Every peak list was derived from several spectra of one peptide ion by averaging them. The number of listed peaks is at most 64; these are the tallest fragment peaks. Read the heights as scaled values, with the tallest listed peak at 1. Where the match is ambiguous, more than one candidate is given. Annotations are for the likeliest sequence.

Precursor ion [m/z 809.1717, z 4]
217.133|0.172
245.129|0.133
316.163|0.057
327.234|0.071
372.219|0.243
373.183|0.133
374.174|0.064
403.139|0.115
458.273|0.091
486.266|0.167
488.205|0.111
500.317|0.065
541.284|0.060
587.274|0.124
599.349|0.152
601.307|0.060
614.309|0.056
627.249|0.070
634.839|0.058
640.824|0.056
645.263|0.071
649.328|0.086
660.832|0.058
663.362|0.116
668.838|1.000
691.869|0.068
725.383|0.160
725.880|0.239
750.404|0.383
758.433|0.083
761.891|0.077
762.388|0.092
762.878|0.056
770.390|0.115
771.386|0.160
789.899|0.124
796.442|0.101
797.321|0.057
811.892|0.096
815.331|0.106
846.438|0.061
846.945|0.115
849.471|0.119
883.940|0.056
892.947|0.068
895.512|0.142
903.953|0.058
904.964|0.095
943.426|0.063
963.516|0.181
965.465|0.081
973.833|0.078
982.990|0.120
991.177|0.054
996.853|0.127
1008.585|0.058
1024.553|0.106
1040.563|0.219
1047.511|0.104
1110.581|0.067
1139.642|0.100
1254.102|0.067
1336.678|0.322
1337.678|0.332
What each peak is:
* 372.22 = y3 +PQK
* 500.32 = y4 +K
* 663.36 = y5 +Y
* 750.40 = y6 +S
* 849.47 = y7 +V
* 1337.68 = y11
* 725.88 = y12^2 +I
* 846.95 = y14^2 +IE
* 1254.10 = y22^2
* 245.13 = b2 +ML
* 316.16 = b3 +A
* 373.18 = b4 +G
* 486.27 = b5 +L
* 599.35 = b6 +L
* 1040.56 = b10
* 1139.64 = b11 +V
* 634.84 = b12^2 +E
* 771.39 = b15^2 +GTD
* 660.83 = y11-17^2
* 762.39 = b15-18^2
* 762.88 = b15-17^2
* 883.94 = b17-17^2
* 217.13 = a2
* 458.27 = a5
* 403.14 = internal EGTD
Peptide candidates:
  MLAGLLKPDTVEGTDIEIPEFN[Deamidated]VSYKPQK (confident, 99%)
Calculated monoisotopic mass: 3232.6577 Da

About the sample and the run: Sample from Zea mays. MS2 fragmentation method: CID.